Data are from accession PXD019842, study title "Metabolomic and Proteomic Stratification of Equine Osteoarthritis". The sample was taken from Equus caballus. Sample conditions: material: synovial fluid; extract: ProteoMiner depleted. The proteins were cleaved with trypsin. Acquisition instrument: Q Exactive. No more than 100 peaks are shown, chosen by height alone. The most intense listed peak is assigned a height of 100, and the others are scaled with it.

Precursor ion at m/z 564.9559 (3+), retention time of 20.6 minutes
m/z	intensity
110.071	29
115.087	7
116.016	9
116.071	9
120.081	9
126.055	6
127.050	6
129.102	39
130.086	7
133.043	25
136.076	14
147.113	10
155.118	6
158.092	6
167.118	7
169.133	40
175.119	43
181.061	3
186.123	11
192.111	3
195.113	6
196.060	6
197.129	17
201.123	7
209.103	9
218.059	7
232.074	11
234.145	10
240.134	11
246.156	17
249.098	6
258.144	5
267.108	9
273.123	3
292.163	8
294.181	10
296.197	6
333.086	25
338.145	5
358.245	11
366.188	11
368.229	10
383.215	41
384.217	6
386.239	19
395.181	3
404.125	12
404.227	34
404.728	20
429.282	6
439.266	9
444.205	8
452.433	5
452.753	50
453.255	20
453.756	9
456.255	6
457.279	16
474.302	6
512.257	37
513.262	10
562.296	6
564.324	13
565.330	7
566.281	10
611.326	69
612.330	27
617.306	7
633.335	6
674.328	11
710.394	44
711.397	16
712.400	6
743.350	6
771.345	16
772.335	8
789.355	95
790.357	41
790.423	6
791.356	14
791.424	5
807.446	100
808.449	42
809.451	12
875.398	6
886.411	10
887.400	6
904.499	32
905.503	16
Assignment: KGTVAC(+57.02)GDPPVVEHAR
Est. probability: 99%
Modified residues: carbamidomethylation on C6
Chemical formula: C71H117N23O23S
Theoretical neutral mass: 1691.8413 Da
Precursor mass error: +2.7 ppm
Share of listed intensity explained: 85%
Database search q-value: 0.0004
Protein match: Aggrecan core protein (ACAN, F7C3C6)
Order not shown by the fragments: K1-G2, T3-V4
Labelled peaks: 110.071 [Imm-H], 133.043 [Imm-C(cam)], 158.092 [y_1-NH3], 167.118 [PP-CO internal], 169.133 [PV-CO internal], 175.119 [y_1], 186.123 [b_2], 192.111 [y_3^2], 195.113 [PP internal], 197.129 [PV internal], 201.123 [TV internal], 209.103 [HA internal], 218.059 [C(+57.02)G internal], 232.074 [AC(+57.02) internal], 240.134 [GTV-H2O internal], 246.156 [y_2], 249.098 [EH-H2O internal], 258.144 [GTV internal], 267.108 [EH internal], 294.181 [PPV internal], 296.197 [PVV internal], 333.086 [C(+57.02)GD internal], 338.145 [EHA internal], 358.245 [a_4], 366.188 [y_3-NH3], 368.229 [b_4-H2O], 383.215 [y_3], 384.217 [y_3 isotope], 386.239 [b_4], 395.181 [b_8^2], 404.125 [AC(+57.02)GD internal], 404.227 [y_7^2], 404.728 [y_7^2 isotope], 429.282 [a_5], 439.266 [b_5-H2O], 452.753 [y_8^2], 453.255 [y_8^2 isotope], 453.756 [y_8^2 2nd isotope], 457.279 [b_5], 512.257 [y_4], 513.262 [y_4 isotope], 562.296 [PVVEH internal], 611.326 [y_5], 612.330 [y_5 isotope], 617.306 [b_6], 633.335 [PVVEHA internal], 674.328 [b_7], 710.394 [y_6], 711.397 [y_6 isotope], 712.400 [y_6 2nd isotope], 771.345 [b_8-H2O], 772.335 [b_8-NH3], 789.355 [b_8], 790.357 [b_8 isotope], 790.423 [y_7-NH3], 791.356 [b_8 2nd isotope], 791.424 [y_7-NH3 isotope], 807.446 [y_7], 808.449 [y_7 isotope], 809.451 [y_7 2nd isotope], 886.411 [b_9], 904.499 [y_8], 905.503 [y_8 isotope]